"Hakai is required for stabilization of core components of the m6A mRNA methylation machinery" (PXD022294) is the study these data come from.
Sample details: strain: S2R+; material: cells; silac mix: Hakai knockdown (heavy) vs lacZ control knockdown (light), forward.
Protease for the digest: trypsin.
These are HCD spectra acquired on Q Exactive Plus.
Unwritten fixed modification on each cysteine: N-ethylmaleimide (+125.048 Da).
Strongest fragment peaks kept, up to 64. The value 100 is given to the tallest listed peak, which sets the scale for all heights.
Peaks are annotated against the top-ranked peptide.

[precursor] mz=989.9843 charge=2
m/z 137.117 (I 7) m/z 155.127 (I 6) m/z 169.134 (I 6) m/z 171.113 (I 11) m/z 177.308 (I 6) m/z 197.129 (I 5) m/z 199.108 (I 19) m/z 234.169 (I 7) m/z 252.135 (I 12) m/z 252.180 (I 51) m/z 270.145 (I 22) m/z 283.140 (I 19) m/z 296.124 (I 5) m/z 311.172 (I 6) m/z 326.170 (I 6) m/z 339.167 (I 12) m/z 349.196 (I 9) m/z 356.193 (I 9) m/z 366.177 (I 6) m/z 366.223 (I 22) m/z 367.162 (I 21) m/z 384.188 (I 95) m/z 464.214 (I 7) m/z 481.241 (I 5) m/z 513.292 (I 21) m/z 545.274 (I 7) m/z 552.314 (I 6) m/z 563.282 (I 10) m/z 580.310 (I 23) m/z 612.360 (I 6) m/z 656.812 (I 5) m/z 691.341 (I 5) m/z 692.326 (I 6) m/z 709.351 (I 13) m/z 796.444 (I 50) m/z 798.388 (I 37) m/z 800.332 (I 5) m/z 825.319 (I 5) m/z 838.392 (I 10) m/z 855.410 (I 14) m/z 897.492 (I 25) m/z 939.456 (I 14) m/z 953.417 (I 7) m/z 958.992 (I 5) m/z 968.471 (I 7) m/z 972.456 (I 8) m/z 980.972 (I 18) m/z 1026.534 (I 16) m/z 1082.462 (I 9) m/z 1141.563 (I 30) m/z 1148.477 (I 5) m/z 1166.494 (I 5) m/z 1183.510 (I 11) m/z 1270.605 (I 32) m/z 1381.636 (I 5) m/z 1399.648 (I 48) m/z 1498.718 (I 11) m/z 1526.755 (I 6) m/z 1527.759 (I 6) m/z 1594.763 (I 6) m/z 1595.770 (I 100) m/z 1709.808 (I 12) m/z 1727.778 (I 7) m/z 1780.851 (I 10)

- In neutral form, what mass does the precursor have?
  Result 1977.954 Da; calc: (m/z − 1.00728) × 2.

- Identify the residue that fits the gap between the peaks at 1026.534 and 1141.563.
  Here the gap is 115.029, a match for aspartate (D) with its residue mass of 115.027.

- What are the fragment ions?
  137.117 is y1-H2O | 155.127 is y1 | 169.134 is int(PV-CO) | 171.113 is a2 | 197.129 is int(PV) | 199.108 is b2 | 234.169 is y2-H2O | 252.135 is b3-H2O | 252.180 is y2 | 270.145 is b3 | 283.140 is int(PAN) | 311.172 is int(NPV) | 326.170 is int(PVE) | 349.196 is y3-NH3 | 356.193 is a4 | 366.177 is b4-H2O | 366.223 is y3 | 367.162 is b4-NH3 | 384.188 is b4 | 464.214 is b5-NH3 | 481.241 is b5 | 513.292 is y4 | 545.274 is int(PSVFN) | 552.314 is a6 | 563.282 is b6-NH3 | 580.310 is b6 | 612.360 is y5 | 691.341 is b7-H2O | 692.326 is b7-NH3 | 709.351 is b7 | 796.444 is y7 | 798.388 is y14²⁺ | 838.392 is b8 | 855.410 is y15²⁺ | 897.492 is y8 | 939.456 is y17²⁺ | 953.417 is b9 | 980.972 is prec-H2O²⁺ | 1026.534 is y9 | 1082.462 is b10 | 1141.563 is y10 | 1166.494 is b11-NH3 | 1183.510 is b11 | 1270.605 is y11 | 1381.636 is y12-H2O | 1399.648 is y12 | 1498.718 is y13 | 1595.770 is y14 | 1709.808 is y15 | 1727.778 is b16 | 1780.851 is y16

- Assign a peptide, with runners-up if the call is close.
  TPANPVEEDETPSVFNPK[+8.0142], firm

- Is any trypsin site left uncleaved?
  It has none.

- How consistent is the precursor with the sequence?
  Referenced to the computed m/z of 989.9778, the error is +6.5 ppm.